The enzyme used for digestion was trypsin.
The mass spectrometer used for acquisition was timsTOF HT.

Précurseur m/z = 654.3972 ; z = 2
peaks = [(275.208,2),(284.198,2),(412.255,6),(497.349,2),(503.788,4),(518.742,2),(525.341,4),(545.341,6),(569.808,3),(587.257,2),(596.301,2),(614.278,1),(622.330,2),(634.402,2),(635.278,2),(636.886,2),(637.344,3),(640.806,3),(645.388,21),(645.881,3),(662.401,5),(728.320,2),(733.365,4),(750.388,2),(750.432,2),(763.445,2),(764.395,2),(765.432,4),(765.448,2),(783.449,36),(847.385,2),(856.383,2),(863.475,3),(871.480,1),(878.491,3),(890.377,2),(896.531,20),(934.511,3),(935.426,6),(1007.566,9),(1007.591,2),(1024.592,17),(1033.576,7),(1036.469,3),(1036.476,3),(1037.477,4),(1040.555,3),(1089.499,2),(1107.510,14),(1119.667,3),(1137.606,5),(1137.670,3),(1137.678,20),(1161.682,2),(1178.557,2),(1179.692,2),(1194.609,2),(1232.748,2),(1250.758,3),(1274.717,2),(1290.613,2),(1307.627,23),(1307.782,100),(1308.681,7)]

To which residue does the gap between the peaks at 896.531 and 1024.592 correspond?
For a gap of 128.061, the match is glutamine (Q), with residue mass 128.059.

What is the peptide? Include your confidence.
1. GIIQIHTGNVKK, very high, 99%

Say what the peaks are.
m/z 275.208: y2
m/z 545.341: y5
m/z 783.449: y7
m/z 896.531: y8
m/z 1024.592: y9
m/z 1137.678: y10
m/z 1250.758: y11
m/z 284.198: b3
m/z 412.255: b4
m/z 525.341: b5
m/z 662.401: b6
m/z 763.445: b7
m/z 934.511: b9
m/z 1033.576: b10
m/z 1161.682: b11
m/z 765.432: y7-H2O
m/z 1007.566: y9-NH3
m/z 503.788: y9-H2O(2+)
m/z 1119.667: y10-H2O
m/z 1232.748: y11-H2O
m/z 497.349: a5
m/z 634.402: a6
m/z 645.388: precursor-H2O(2+)
m/z 645.881: precursor-NH3(2+)
m/z 1307.782: precursor

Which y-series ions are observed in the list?
y2, y5, y7, y8, y9, y10 and y11.

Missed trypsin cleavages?
Number missed: 1, directly after K11.

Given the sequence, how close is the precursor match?
A theoretical m/z of 654.3933 puts the error at +5.9 ppm.

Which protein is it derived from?
Hemin-degrading factor (D1631_12760, A0A3M7TGN5), residues 253 to 264; it is shared, with other genes numbering 1.